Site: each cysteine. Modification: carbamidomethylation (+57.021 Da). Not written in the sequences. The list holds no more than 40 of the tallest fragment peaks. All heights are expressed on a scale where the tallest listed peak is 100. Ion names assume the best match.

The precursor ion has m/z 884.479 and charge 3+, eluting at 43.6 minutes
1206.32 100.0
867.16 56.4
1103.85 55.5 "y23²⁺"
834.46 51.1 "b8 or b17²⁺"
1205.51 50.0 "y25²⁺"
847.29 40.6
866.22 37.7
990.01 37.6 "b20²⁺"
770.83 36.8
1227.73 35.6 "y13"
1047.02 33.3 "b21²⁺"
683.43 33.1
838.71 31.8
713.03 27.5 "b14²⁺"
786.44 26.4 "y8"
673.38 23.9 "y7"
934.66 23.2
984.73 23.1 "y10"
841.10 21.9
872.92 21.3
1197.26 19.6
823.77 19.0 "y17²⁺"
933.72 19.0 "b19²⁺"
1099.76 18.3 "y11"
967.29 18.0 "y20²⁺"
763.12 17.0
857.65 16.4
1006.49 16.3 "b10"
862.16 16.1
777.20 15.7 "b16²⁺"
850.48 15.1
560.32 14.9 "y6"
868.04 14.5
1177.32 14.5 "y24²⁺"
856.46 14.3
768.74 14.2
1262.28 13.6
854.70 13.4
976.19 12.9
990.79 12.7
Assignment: IKGFSGEDATPALHGADVVLISAGVAR
Reliability: 0.90
Modifications: none
Chemical formula: C117H191N33O37
Matched intensity: 46%
Bond coverage: 11 of 26
Precursor neutral mass: 2650.415 Da

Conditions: Digestion: trypsin. Which instrument and fragmentation? LTQ Orbitrap Elite and CID. Expect fragment mass errors of up to 0.5 m/z.